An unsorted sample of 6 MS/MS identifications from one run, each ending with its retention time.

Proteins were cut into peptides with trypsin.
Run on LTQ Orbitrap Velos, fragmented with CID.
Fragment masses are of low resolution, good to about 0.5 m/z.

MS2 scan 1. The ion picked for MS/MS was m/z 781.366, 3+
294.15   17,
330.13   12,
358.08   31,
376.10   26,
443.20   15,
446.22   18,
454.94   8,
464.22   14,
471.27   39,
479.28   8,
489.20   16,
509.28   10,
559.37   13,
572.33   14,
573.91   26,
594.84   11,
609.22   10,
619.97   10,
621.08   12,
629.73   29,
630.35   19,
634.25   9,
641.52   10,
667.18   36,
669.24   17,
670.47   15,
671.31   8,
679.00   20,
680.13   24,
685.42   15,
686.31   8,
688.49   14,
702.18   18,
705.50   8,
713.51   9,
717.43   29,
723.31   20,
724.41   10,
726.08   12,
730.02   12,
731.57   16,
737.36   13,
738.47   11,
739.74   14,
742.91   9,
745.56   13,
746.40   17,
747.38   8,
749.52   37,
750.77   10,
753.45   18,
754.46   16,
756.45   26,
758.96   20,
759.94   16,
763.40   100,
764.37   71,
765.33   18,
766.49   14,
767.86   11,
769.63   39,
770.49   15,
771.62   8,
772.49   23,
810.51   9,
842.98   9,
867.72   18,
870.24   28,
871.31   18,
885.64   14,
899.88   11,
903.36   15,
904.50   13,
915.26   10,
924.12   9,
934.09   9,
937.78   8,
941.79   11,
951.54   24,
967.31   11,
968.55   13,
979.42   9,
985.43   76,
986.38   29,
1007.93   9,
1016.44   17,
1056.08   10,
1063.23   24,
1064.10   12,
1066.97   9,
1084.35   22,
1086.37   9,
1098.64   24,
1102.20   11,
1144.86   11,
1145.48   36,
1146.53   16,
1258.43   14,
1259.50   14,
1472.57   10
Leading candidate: QGDAAEIAFIELVDFDENM(+15.99)AK
Certainty: 99%
Fragment matches:
443.20 b5
479.28 y4
572.33 b6
629.73 b12^2
667.18 b7-H2O
685.42 b7
686.31 b7+i
723.31 y6
724.41 y6+i
756.45 b8
810.51 b15^2
870.24 y7
871.31 y7+i
903.36 b9
967.31 y8-H2O
985.43 y8
986.38 y8+i
1016.44 b10
1063.23 b19^2
1084.35 y9
1098.64 b20^2 or y20-H2O^2
1145.48 b11
1146.53 b11+i
1472.57 b14
Eluted at 78.7 min

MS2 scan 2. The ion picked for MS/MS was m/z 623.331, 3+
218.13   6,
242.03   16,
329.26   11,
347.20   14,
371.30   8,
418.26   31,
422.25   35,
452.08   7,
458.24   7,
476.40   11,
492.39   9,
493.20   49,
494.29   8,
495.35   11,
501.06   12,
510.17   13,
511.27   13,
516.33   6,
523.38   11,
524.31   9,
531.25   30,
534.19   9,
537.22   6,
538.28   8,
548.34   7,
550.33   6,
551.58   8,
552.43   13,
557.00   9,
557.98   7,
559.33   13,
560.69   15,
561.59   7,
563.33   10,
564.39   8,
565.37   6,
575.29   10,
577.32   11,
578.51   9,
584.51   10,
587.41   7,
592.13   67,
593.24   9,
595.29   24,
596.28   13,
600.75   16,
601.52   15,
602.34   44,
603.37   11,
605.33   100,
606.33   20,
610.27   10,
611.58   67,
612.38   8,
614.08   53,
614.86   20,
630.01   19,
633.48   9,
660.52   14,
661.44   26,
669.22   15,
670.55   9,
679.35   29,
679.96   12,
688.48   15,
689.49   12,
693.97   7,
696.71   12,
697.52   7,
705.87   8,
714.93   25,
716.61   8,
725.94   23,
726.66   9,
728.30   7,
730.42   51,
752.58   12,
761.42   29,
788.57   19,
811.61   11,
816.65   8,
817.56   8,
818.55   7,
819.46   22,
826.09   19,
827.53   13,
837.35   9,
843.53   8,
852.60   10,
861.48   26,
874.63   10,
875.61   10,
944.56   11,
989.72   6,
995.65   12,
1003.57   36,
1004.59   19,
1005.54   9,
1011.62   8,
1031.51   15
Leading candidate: EYFAVNLSTLQALAEAK
Certainty: 99%
Fragment matches:
218.13 y2
347.20 y3
418.26 y4
422.25 y8^2
493.20 b4-H2O
494.29 b4-H2O+i
516.33 y10^2
531.25 y5
602.34 y6
603.37 y6+i
610.27 b5
630.01 y12^2
679.35 y13^2
714.93 y14^2
725.94 b13^2
730.42 y7
761.42 b14^2
788.57 y15^2
826.09 b15^2
837.35 b7
843.53 y8
944.56 y9
1031.51 y10
Eluted at 77.6 min

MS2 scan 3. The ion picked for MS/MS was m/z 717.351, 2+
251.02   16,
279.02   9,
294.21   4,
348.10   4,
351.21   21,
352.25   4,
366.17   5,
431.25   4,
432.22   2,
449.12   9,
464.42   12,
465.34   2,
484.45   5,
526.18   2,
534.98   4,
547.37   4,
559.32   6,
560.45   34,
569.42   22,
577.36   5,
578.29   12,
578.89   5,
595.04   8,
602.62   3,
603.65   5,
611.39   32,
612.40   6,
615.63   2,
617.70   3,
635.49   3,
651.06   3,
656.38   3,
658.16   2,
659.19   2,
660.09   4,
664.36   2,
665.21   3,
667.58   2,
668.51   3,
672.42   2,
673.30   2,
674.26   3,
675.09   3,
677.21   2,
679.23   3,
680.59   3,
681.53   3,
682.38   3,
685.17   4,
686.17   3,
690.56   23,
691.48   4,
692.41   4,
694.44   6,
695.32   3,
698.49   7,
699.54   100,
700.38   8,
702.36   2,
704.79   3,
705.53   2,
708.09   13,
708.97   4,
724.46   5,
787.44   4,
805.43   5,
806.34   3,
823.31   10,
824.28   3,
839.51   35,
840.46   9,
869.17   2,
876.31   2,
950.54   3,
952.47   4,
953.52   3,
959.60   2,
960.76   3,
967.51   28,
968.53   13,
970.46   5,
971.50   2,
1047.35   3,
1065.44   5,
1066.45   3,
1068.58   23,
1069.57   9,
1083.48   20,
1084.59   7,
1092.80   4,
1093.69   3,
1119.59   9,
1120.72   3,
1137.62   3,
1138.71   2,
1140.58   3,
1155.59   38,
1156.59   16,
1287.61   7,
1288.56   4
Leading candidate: DYSTQDIFIGFK
Certainty: 99%
Fragment matches:
251.02 a2
279.02 b2
294.21 y2
348.10 b3-H2O
351.21 y3
352.25 y3+i
366.17 b3
449.12 b4-H2O
464.42 y4
465.34 y4+i
569.42 y10-H2O^2
578.29 b5-NH3 or y10^2
595.04 b5
611.39 y5
612.40 y5+i
708.09 p-H2O^2
724.46 y6
823.31 b7
824.28 b7+i
839.51 y7
840.46 y7+i
952.47 b8-H2O
953.52 b8-H2O+i
967.51 y8
968.53 y8+i
970.46 b8
971.50 b8+i
1065.44 b9-H2O
1068.58 y9
1069.57 y9+i
1083.48 b9
1084.59 b9+i
1137.62 y10-H2O
1138.71 y10-H2O+i
1140.58 b10
1155.59 y10
1156.59 y10+i
1287.61 b11
1288.56 b11+i
Eluted at 74.9 min

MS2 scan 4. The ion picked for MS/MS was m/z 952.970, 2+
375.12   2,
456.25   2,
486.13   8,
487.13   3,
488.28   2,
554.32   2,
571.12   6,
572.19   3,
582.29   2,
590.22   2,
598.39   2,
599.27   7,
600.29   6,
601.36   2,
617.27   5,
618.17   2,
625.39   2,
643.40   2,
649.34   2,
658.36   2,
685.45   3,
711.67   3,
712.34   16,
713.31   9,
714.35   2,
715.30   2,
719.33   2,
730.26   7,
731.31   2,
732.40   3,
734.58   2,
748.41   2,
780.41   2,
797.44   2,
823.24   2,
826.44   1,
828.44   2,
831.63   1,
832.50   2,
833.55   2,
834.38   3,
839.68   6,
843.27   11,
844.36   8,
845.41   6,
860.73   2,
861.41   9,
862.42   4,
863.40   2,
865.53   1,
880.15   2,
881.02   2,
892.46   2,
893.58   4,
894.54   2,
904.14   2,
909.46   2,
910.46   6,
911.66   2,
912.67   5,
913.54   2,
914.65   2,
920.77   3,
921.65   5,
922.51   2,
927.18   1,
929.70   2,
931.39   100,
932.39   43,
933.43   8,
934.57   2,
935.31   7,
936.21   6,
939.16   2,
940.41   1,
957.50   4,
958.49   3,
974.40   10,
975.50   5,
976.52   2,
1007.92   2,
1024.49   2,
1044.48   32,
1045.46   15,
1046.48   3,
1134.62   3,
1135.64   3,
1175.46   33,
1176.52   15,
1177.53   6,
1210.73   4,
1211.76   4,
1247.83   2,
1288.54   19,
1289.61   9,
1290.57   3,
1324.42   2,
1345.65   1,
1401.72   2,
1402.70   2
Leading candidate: ELNM(+15.99)IIMLPDENTDLK
Certainty: 99%
Fragment matches:
486.13 b4-H2O
599.27 b5-H2O
617.27 b5
618.17 b5+i
712.34 b6-H2O
730.26 b6
731.31 b6+i
834.38 y7
843.27 b7-H2O
861.41 b7
862.42 b7+i
931.39 y8
932.39 y8+i
974.40 b8
975.50 b8+i
1044.48 y9
1045.46 y9+i
1175.46 y10
1176.52 y10+i
1288.54 y11
1289.61 y11+i
1401.72 y12
1402.70 y12+i
Eluted at 70.3 min

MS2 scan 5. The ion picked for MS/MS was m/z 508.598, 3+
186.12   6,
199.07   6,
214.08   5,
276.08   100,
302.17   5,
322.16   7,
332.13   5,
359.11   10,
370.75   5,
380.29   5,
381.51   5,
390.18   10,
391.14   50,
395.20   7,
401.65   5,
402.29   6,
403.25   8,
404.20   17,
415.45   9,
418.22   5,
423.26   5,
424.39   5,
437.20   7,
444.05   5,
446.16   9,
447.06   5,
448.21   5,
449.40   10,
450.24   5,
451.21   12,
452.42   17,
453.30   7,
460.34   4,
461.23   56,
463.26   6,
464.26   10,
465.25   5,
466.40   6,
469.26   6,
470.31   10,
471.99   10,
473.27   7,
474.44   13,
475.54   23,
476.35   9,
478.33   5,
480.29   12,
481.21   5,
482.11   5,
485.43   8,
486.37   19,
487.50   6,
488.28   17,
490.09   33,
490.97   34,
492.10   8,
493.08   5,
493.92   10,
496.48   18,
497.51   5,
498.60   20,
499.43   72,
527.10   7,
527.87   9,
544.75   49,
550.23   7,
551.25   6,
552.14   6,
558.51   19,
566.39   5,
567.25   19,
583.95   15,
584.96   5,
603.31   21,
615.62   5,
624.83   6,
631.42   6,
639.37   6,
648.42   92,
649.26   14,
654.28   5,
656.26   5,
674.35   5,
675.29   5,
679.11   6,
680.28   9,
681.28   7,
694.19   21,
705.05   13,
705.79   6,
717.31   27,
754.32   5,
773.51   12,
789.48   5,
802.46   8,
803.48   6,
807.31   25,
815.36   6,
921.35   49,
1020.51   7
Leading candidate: DGAHVDVLNVIDTR
Certainty: 99%
Fragment matches:
276.08 y2
359.11 y6^2
391.14 y3
404.20 b8^2
451.21 y12^3
461.23 b9^2
470.31 y13^3
480.29 b5
567.25 b11^2
603.31 y5
624.83 b12^2
694.19 b7
705.05 y13^2
717.31 y6
807.31 b8
921.35 b9
1020.51 b10
Eluted at 59.6 min

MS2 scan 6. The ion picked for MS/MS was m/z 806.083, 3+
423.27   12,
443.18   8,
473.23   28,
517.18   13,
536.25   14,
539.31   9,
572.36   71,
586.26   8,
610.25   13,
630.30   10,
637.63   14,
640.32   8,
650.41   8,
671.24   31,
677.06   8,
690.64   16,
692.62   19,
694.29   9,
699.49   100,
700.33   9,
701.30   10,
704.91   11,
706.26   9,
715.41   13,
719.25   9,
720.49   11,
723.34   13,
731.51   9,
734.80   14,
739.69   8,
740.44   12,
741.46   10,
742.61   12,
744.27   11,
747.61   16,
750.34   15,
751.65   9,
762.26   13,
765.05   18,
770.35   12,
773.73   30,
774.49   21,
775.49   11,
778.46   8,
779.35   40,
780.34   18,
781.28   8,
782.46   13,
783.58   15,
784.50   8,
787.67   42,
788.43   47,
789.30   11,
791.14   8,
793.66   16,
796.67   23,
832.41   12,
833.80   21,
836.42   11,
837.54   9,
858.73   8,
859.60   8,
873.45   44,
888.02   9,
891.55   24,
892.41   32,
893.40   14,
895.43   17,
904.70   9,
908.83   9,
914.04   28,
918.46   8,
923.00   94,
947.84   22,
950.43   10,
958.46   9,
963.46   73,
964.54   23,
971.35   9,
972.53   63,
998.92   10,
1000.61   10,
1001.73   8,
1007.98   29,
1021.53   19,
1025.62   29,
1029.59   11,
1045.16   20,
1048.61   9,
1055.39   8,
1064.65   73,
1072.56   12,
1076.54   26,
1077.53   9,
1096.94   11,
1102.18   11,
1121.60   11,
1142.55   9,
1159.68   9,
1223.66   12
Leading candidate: ASSEFIDPAKLDLDDQVVAINR
Certainty: 99%
Fragment matches:
473.23 y4
572.36 y5
671.24 y6
694.29 b13^2
873.45 b16^2
891.55 y16^2
918.46 b9
923.00 b17^2
963.46 b18-H2O^2
972.53 b18^2
1007.98 b19^2
1021.53 y18^2
1029.59 y9
1064.65 b20^2
1121.60 b21^2
1142.55 y10
Eluted at 69.3 min